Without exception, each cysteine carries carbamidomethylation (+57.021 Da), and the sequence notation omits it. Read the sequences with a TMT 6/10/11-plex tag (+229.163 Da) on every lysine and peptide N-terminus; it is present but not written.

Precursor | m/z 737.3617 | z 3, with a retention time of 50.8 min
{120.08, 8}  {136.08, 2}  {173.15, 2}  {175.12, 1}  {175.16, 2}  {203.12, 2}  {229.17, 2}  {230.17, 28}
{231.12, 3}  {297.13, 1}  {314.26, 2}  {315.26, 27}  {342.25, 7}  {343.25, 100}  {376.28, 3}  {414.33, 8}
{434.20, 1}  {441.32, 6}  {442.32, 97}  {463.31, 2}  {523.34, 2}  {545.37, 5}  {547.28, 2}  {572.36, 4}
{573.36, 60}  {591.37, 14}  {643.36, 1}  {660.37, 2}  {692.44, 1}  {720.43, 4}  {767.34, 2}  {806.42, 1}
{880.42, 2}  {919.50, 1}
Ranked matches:
1. SM(ox)TSDIFFDNFIISGDR - high, 90%
Mods: oxidation on M2
Calculated monoisotopic mass: 2209.0564 Da
Intensity explained: 11%
Residues whose order the peaks leave open: S1-D5, F7-F11, S14-D16
Annotated peaks:
{120.08, 8} [imm(F)]  {136.08, 2} [none]  {173.15, 2} [none]  {175.12, 1} [y1]  {175.16, 2} [none]  {203.12, 2} [none]  {229.17, 2} [none]  {230.17, 28} [whole tag]
{231.12, 3} [none]  {297.13, 1} [none]  {314.26, 2} [none]  {315.26, 27} [none]  {342.25, 7} [none]  {343.25, 100} [none]  {376.28, 3} [none]  {414.33, 8} [none]
{434.20, 1} [y4]  {441.32, 6} [none]  {442.32, 97} [none]  {463.31, 2} [none]  {523.34, 2} [none]  {545.37, 5} [none]  {547.28, 2} [y5]  {572.36, 4} [none]
{573.36, 60} [none]  {591.37, 14} [none]  {643.36, 1} [none]  {660.37, 2} [y6]  {692.44, 1} [none]  {720.43, 4} [none]  {767.34, 2} [b5]  {806.42, 1} [none]
{880.42, 2} [b6]  {919.50, 1} [none]

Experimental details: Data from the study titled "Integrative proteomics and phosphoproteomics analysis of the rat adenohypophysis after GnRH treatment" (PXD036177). The material is from Rattus norvegicus. The digestion used trypsin. Note that the data were acquired on Q Exactive HF with HCD fragmentation.